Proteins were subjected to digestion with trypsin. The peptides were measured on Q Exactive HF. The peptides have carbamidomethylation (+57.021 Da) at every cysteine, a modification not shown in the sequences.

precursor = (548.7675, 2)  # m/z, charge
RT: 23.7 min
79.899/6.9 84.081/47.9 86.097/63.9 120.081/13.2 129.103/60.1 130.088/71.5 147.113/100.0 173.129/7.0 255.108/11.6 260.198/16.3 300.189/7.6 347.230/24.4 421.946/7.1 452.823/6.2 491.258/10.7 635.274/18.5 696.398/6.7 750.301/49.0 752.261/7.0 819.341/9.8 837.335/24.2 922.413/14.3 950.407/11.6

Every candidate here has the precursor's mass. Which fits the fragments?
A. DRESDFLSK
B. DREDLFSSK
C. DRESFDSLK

Choose C, DRESFDSLK.

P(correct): 99%
Annotated peaks: [(147.113, "y1"), (260.198, "y2"), (347.230, "y3"), (491.258, "y8(2+)"), (635.274, "b5"), (750.301, "b6"), (837.335, "b7"), (950.407, "b8"), (129.103, "y1-18"), (130.088, "y1-17"), (255.108, "b2-17"), (819.341, "b7-18"), (84.081, "Imm-K-17"), (86.097, "Imm-L/I"), (120.081, "Imm-F")]